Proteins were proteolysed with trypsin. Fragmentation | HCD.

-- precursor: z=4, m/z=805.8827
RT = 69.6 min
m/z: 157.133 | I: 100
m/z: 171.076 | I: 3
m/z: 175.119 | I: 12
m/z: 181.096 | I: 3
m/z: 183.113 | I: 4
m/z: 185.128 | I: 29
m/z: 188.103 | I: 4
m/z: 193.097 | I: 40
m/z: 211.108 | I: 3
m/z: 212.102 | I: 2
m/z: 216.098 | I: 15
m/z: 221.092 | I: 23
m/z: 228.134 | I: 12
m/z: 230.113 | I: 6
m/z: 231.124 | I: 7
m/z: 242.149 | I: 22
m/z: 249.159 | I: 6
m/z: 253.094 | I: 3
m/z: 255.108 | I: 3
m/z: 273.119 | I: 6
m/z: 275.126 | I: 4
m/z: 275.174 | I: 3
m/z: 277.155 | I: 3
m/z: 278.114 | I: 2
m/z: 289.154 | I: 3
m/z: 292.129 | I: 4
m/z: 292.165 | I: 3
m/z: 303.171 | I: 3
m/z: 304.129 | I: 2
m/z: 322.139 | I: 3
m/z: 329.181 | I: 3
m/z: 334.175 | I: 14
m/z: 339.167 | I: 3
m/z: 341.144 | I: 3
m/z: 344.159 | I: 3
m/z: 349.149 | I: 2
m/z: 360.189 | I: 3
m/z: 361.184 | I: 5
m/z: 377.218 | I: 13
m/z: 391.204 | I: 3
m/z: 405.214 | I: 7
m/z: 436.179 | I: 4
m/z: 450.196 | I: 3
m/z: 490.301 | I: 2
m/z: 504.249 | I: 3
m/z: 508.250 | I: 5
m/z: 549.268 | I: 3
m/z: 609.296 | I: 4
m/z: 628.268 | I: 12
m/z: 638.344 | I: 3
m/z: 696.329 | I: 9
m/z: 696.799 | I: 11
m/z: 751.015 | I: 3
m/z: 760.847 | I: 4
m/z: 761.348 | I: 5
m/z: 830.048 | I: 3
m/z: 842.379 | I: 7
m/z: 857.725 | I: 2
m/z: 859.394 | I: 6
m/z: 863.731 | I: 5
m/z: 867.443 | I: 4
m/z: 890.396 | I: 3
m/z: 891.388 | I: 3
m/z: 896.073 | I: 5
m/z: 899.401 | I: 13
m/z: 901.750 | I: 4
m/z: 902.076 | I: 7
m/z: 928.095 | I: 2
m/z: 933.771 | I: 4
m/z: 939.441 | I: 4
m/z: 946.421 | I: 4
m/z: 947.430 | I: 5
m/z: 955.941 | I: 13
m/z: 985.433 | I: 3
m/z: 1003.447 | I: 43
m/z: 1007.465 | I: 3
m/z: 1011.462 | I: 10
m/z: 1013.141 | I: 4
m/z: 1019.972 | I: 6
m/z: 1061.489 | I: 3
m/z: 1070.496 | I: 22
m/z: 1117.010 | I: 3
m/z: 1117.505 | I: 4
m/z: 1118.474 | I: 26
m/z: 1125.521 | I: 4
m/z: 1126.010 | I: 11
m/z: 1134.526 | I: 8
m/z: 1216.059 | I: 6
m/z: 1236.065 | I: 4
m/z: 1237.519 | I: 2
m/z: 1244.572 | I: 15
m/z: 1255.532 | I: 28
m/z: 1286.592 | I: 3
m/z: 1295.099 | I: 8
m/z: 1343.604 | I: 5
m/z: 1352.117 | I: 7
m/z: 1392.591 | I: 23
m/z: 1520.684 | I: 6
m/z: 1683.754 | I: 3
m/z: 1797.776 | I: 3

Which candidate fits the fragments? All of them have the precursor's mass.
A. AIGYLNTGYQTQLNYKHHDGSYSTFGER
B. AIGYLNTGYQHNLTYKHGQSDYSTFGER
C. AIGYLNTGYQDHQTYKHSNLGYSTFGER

Answer: A, AIGYLNTGYQTQLNYKHHDGSYSTFGER. Matching b and y ions: 35 for A, 20 for B and 20 for C.

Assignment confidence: confident, 99%
Labelled peaks: 157.133 is a2, 175.119 is y1, 181.096 is y3^2, 185.128 is b2, 188.103 is int. NT-CO, 193.097 is int. GY-CO, 212.102 is int. QT-H2O, 216.098 is int. NT, 221.092 is int. GY, 228.134 is int. LN, 230.113 is int. QT, 242.149 is b3, 249.159 is int. YL-CO, 253.094 is int. HD, 255.108 is int. NTG-H2O, 273.119 is int. NTG, 275.126 is int. HH, 277.155 is int. YL, 278.114 is int. NY, 292.129 is int. YQ, 292.165 is int. YK, 304.129 is int. TGY-H2O, 322.139 is int. TGY, 329.181 is int. LNT, 334.175 is int. IGY, 344.159 is y3-NH3, 349.149 is int. GYQ, 361.184 is y3, 377.218 is a4, 405.214 is b4, 436.179 is int. NTGY, 450.196 is int. TGYQ, 508.250 is y4, 609.296 is y5, 628.268 is y11^2, 696.329 is y6, 696.799 is y12^2, 760.847 is y13^2, 761.348 is y13^2 iso1, 830.048 is y21^3, 842.379 is y14^2, 859.394 is y7, 863.731 is y22^3, 890.396 is y15-H2O^2, 899.401 is y15^2, 901.750 is y23^3, 939.441 is y24^3, 946.421 is y8, 947.430 is y16-NH3^2, 955.941 is y16^2, 985.433 is y9-H2O, 1003.447 is y9, 1011.462 is y17-NH3^2, 1019.972 is y17^2, 1061.489 is y18-H2O^2, 1070.496 is y18^2, 1118.474 is y10, 1125.521 is y19-H2O^2, 1126.010 is y19-NH3^2, 1134.526 is y19^2, 1216.059 is y20^2, 1236.065 is y21-NH3^2, 1237.519 is y11-H2O, 1244.572 is y21^2, 1255.532 is y11, 1295.099 is y22^2, 1343.604 is y23-NH3^2, 1352.117 is y23^2, 1392.591 is y12, 1520.684 is y13, 1683.754 is y14, 1797.776 is y15